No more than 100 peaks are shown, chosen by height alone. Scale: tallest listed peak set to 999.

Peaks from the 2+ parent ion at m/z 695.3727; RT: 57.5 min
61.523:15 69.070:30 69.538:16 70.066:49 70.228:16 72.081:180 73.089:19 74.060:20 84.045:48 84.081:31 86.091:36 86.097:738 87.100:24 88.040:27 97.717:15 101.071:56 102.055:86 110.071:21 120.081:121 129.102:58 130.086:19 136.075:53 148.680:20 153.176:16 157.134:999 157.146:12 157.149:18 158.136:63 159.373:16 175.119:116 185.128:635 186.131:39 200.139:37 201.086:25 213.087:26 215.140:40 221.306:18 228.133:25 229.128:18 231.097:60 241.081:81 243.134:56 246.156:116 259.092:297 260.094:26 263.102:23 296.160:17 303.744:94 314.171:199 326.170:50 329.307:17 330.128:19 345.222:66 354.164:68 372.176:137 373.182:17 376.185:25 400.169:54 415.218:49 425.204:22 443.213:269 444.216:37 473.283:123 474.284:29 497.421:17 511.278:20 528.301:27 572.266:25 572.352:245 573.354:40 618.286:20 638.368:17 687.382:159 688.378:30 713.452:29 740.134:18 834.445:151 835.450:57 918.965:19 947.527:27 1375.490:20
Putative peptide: AIEEIFDVQVAR
Confidence in the match: very high
Mods: none | Chemical formula: C62H100N16O20 | Theoretical neutral mass: 1388.7300 Da | Precursor mass error: +0.6 ppm | Intensity explained: 85% | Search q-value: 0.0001 | Neutral mass: 1388.731 Da | Residues the ladder does not order: A1-I2
Labelled peaks: 72.081 (imm(V)); 84.045 (imm(E-H2O)); 86.097 (imm(L/I)); 87.100 (imm(L/I) 13C); 88.040 (imm(D)); 101.071 (imm(Q)); 102.055 (imm(E)); 120.081 (imm(F)); 157.134 (a2); 158.136 (a2 13C); 175.119 (y1); 185.128 (b2); 186.131 (b2 13C); 200.139 (int VQ-CO); 215.140 (int IE-CO); 228.133 (int VQ); 229.128 (y2-NH3); 231.097 (int EE-CO); 241.081 (int EE-H2O); 243.134 (int IE); 246.156 (y2); 259.092 (int EE); 260.094 (int EE 13C); 263.102 (int FD); 296.160 (b3-H2O); 314.171 (b3); 345.222 (y3); 354.164 (int IEE-H2O); 372.176 (int IEE); 373.182 (int IEE 13C); 376.185 (int IFD); 415.218 (a4); 425.204 (b4-H2O); 443.213 (b4); 444.216 (b4 13C); 473.283 (y4); 474.284 (y4 13C); 572.352 (y5); 573.354 (y5 13C); 687.382 (y6); 834.445 (y7); 835.450 (y7 13C); 947.527 (y8)

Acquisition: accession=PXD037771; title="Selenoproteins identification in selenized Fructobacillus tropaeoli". The sample is from Fructobacillus tropaeoli. Recorded for this sample: strain: CRL 2034; material: cell-free extract; medium: MRSf; time: 24 h growth; extract: size-exclusion chromatography selenium peak fraction, trypsin digest. The enzyme used for digestion was trypsin. Instrument and fragmentation method: Q Exactive HF, HCD.